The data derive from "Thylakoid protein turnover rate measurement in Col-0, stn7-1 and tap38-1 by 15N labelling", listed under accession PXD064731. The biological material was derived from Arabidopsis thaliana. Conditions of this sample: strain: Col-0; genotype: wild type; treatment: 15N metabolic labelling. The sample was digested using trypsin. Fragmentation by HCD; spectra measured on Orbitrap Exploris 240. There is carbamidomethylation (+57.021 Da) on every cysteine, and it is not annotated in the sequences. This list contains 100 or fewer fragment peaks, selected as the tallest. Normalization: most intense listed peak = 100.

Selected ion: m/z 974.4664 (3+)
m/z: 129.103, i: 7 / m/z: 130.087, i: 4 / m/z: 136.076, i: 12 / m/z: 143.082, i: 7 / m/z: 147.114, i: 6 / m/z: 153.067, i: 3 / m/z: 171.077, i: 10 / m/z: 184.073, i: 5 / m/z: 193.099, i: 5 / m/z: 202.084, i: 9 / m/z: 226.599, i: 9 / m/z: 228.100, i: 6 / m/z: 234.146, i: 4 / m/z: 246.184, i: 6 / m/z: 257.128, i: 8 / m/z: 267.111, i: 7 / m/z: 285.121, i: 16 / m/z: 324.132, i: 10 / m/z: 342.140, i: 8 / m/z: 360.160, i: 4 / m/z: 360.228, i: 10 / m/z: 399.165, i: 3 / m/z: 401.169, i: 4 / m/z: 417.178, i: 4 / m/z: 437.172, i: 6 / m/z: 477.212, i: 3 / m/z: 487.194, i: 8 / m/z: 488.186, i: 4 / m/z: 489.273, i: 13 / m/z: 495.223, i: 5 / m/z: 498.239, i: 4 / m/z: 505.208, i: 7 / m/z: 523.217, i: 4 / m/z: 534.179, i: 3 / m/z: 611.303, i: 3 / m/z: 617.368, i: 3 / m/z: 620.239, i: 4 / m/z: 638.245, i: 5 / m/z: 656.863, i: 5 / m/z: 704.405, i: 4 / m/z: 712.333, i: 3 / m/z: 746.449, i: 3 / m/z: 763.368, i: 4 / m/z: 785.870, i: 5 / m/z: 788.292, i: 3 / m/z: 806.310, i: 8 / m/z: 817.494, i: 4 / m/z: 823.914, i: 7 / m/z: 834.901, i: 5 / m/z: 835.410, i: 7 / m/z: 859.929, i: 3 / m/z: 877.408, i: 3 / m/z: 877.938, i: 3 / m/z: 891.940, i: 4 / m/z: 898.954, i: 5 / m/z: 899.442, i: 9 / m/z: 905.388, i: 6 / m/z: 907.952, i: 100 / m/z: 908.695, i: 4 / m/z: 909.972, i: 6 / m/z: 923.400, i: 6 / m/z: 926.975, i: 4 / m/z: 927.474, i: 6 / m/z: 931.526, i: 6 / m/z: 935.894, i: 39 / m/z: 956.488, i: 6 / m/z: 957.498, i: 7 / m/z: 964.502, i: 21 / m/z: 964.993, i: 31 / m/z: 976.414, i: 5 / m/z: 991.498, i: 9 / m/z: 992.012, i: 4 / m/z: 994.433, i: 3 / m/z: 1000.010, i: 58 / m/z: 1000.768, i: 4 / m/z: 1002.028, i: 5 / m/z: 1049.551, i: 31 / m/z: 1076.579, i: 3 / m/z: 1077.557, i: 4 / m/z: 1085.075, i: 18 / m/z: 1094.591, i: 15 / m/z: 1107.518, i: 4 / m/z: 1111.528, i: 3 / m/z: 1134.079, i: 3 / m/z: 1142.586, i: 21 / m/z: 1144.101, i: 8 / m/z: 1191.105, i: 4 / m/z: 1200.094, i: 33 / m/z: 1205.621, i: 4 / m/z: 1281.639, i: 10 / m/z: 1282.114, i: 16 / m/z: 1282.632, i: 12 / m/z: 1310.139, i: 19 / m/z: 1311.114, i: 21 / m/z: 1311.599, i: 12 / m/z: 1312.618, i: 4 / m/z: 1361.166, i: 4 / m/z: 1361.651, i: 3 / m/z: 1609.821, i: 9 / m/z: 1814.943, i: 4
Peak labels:
129.103	y(1)-H2O
130.087	y(1)-NH3
136.076	imm Y
147.114	y(1)
184.073	b(3)-H2O
202.084	b(3)
246.184	y(2)
285.121	b(4)-H2O
342.140	b(5)-H2O
360.160	b(5)
360.228	y(3)
401.169	int(DN(deam)AV)
437.172	int(TGYD)
489.273	y(4)
495.223	a(6)
505.208	b(6)-H2O
523.217	b(6)
617.368	y(5)
620.239	b(7)-H2O
638.245	b(7)
704.405	y(6)
806.310	b(9)-H2O
817.494	y(7)
823.914	y(15)(2+)
898.954	y(17)-H2O(2+)
899.442	y(17)-NH3(2+)
905.388	b(10)-H2O
907.952	y(17)(2+)
923.400	b(10)
964.502	y(18)(2+)
976.414	b(11)-H2O
991.498	y(19)-NH3(2+)
994.433	b(11)
1000.010	y(19)(2+)
1049.551	y(20)(2+)
1076.579	y(21)-NH3(2+)
1085.075	y(21)(2+)
1107.518	b(12)
1134.079	y(22)-NH3(2+)
1142.586	y(22)(2+)
1191.105	y(23)-H2O(2+)
1200.094	y(23)(2+)
1281.639	y(24)(2+)
1310.139	y(25)(2+)
Hits:
  GGSTGYDN(deam)AVALPAGGRGDEEELSKENVK (confident, 99%)
Precursor error: +3.0 ppm; Explained intensity: 57%; Bonds covered: 18 of 28; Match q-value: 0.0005; Stretches of unproven order: G1-S3, P13-A14, G15-E22